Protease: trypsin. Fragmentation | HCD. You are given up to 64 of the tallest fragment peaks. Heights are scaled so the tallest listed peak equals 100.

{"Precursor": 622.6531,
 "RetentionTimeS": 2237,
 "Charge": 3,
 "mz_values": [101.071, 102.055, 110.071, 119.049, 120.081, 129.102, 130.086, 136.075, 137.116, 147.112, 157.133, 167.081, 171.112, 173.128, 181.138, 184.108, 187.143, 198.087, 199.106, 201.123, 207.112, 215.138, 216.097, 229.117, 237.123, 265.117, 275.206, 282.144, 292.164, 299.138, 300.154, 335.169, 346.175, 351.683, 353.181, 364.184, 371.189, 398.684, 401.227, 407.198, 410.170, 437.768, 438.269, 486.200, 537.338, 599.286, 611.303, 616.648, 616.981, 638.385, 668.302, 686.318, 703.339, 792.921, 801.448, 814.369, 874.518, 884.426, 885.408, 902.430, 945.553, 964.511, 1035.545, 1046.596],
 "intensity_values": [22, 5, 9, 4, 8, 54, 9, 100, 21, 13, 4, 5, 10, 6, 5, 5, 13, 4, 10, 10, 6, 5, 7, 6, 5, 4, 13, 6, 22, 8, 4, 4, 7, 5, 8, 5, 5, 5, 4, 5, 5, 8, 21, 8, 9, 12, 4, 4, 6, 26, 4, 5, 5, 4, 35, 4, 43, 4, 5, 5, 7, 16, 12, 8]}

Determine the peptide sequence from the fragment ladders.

Precursor m/z = 622.6531, charge = 3+, neutral mass = 1864.937 Da.

y series, read from the C-terminus, starting from water plus a proton (19.018):
y1 147.112: +128.094 = K
y2 275.206: +128.094 = K
y3 438.269: +163.063 = Y
y4 537.338: +99.069 = V
y5 638.385: +101.047 = T
y6 801.448: +163.063 = Y
y7 964.511: +163.063 = Y
y8 1035.545: +71.034 = A
The last y ion falls 830.40 short of MH+, which corresponds to an unresolved gap

b ladder as read from the N-terminus, with a proton (1.007) as the base:
b? 703.339: +702.332 = an unresolved gap
b? 902.430: +199.091 = a gap (could be A + Q, in either order)

Given the precursor mass, the b ion at 703.339 and the y ion at 1035.545 break bonds that are 128.07 apart: Q

From these steps alone: (702.332 Da)QAYYTVYKK.

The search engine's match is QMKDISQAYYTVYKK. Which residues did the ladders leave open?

QMKDIS accounts for the 702.332 gap (calc. 702.337).
Peptide mass: 1864.939 Da (calculated).

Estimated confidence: very strong
Peak annotations: 101.071 a1, 129.102 y1-H2O, 130.086 y1-NH3, 136.075 immonium Y, 147.112 y1, 173.128 IS-CO internal, 198.087 SQ-H2O internal, 201.123 IS internal, 216.097 SQ internal, 229.117 DI internal, 237.123 YT-CO internal, 265.117 YT internal, 275.206 y2, 292.164 YK internal, 346.175 YTV-H2O internal, 364.184 YTV internal, 401.227 y6^2, 407.198 b7-H2O^2, 438.269 y3, 486.200 b4-NH3, 537.338 y4, 599.286 b5-NH3, 616.648 prec-H2O^3, 616.981 prec-NH3^3, 638.385 y5, 686.318 b6-NH3, 703.339 b6, 801.448 y6, 814.369 b7-NH3, 884.426 b8-H2O, 885.408 b8-NH3, 902.430 b8, 964.511 y7, 1035.545 y8